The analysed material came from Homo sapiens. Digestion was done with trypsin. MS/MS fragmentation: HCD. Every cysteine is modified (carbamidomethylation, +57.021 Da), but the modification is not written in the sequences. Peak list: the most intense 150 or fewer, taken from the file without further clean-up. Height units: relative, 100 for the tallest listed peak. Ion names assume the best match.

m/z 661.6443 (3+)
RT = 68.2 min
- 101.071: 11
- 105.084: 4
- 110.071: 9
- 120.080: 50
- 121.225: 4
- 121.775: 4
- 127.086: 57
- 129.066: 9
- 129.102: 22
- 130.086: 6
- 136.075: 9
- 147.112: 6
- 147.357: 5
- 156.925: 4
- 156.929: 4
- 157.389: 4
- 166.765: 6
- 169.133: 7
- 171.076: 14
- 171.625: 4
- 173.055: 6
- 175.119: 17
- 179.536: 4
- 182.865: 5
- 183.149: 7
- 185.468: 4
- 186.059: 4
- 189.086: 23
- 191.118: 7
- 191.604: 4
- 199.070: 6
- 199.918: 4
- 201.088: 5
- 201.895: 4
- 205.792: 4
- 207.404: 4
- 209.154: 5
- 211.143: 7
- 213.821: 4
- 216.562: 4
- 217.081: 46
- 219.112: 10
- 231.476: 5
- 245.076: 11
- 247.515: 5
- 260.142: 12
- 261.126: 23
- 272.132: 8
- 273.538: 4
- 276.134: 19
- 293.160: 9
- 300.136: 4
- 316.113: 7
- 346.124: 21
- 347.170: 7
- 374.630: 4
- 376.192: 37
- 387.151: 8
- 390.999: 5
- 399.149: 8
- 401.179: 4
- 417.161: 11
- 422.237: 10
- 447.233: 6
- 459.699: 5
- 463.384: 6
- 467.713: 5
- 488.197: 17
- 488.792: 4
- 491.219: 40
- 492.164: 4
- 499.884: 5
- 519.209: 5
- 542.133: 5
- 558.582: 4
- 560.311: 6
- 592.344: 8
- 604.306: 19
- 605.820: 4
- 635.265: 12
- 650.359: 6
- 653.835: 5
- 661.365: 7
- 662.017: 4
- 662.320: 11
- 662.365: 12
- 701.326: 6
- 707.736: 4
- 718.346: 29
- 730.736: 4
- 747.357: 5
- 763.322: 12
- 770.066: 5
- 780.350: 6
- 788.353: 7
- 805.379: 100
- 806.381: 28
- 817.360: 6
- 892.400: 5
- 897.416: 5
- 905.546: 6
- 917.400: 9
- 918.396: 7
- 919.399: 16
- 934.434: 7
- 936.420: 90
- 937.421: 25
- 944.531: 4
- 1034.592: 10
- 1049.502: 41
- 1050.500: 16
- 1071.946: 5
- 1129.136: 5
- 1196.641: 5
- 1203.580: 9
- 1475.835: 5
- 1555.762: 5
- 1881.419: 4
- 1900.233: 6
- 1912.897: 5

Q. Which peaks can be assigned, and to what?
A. 175.12 is y1 +R; 376.19 is y3 +SN; 491.22 is y4 +D; 604.31 is y5 +L; 718.35 is y6 +N; 805.38 is y7 +S; 936.42 is y8 +M; 1049.50 is y9 +L; 217.08 is b2 +TD; 346.12 is b3 +E; 417.16 is b4 +A; 488.20 is b5 +A; 635.27 is b6 +F; 763.32 is b7 +Q; 934.43 is b8 +K[+43.0058]; 467.71 is b8++; 272.13 is y2-NH3; 701.33 is y6-NH3; 788.35 is y7-NH3; 919.40 is y8-NH3; 1203.58 is y10-NH3; 199.07 is b2-H2O; 399.15 is b4-H2O; 917.40 is b8-NH3; 189.09 is a2; 191.12 is int AF-CO; 201.09 is int EA; 219.11 is int AF; 245.08 is int DE; 276.13 is int FQ; 316.11 is int DEA; 347.17 is int AFQ; 387.15 is int DEAA; 447.23 is int FQK[+43.0058]; 101.07 is immonium Q; 120.08 is immonium F; 806.38 is y7 isotope; 918.40 is b8-NH3 isotope; 937.42 is y8 isotope; 1050.50 is y9 isotope

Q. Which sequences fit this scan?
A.
* TDEAAFQK[+43.0058]LMSNLDSNR: 99%

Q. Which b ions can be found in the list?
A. b2, b3, b4, b5, b6, b7 and b8.

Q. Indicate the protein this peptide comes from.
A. Protein S100-A4 (S100A4, P26447), residues 50 to 66.